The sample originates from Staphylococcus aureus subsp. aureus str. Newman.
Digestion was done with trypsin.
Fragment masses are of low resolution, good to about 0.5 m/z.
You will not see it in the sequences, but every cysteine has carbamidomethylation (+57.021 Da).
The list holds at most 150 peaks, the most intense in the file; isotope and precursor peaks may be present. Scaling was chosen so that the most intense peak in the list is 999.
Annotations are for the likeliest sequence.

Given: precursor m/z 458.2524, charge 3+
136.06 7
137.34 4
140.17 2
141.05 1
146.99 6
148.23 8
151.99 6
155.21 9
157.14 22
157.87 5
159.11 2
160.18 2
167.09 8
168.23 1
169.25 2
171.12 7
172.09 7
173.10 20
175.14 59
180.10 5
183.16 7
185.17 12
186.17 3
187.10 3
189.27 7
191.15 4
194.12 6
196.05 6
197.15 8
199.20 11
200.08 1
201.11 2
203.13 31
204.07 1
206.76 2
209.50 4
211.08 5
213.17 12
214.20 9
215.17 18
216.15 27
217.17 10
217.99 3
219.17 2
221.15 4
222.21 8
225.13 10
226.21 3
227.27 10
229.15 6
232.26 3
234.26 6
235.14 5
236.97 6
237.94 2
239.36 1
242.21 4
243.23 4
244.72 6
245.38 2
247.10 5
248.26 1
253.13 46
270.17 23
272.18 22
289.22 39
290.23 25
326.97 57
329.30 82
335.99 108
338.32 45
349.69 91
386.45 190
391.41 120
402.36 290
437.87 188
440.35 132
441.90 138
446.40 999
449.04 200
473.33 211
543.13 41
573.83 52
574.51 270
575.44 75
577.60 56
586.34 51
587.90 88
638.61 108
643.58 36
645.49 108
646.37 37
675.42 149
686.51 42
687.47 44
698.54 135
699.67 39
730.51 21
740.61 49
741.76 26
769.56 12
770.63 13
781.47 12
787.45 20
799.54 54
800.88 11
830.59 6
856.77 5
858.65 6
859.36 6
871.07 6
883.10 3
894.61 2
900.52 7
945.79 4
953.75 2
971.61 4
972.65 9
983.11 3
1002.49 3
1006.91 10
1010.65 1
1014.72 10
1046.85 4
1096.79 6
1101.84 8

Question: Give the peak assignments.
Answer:
175.14,y1 +R
289.22,y2 +N
402.36,y3 +I
473.33,y4 +A
574.51,y5 +T
675.42,y6 +T
338.32,y6^2
587.90,y10^2
638.61,y11^2 +T
698.54,b6
349.69,b6^2
799.54,b7 +T
543.13,b10^2 +TAI
157.14,y1-H2O
272.18,y2-NH3
329.30,y6-H2O^2
391.41,b7-H2O^2
441.90,b8-H2O^2
575.44,y5+i
699.67,b6+i

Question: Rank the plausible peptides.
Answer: PTKEEITTAINR
Confidence: 0.99

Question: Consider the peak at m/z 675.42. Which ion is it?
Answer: m/z 675.42, ion y6, the last 6 residues (TTAINR), charge 1+.

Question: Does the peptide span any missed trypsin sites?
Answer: missed=1; after K3.